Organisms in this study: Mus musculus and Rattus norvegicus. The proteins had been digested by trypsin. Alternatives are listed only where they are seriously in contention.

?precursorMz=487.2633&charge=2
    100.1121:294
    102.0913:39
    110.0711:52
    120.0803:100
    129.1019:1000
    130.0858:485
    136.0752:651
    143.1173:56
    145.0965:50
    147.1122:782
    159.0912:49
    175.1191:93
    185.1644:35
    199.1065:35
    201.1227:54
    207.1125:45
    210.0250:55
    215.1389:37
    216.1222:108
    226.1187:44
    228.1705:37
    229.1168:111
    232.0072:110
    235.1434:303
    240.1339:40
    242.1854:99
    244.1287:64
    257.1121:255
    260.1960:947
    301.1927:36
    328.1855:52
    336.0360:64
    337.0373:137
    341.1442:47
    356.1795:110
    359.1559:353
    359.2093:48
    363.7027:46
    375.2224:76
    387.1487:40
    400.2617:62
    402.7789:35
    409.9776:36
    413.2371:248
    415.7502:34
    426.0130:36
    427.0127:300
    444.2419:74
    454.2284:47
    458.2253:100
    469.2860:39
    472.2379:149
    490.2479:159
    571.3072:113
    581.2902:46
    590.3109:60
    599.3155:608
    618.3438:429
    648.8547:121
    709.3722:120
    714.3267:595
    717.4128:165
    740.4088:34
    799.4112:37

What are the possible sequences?
[+27.9949]-DLVKDDIK (confidence 0.90)

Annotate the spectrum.
147.1122 y1 +K
260.1960 y2 +I
375.2224 y3 +D
490.2479 y4 +D
618.3438 y5 +K
717.4128 y6 +V
359.2093 y6^2
415.7502 y7^2 +L
257.1121 b2 +[+27.9949]-DL
356.1795 b3 +V
714.3267 b6 +KDD
129.1019 y1-H2O
130.0858 y1-NH3
242.1854 y2-H2O
472.2379 y4-H2O
581.2902 b5-H2O
229.1168 a2
328.1855 a3
228.1705 int(VK)
244.1287 int(KD)
359.1559 int(KDD)
458.2253 int(VKDD)

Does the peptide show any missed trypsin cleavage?
1 left uncut: after K4.

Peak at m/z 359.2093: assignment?
The identity of the m/z 359.2093 peak is y6^2: the last 6 residues (VKDDIK), charge 2+.

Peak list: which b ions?
b2, b3 and b6.

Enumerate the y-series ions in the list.
y1, y2, y3, y4, y5, y6 and y7.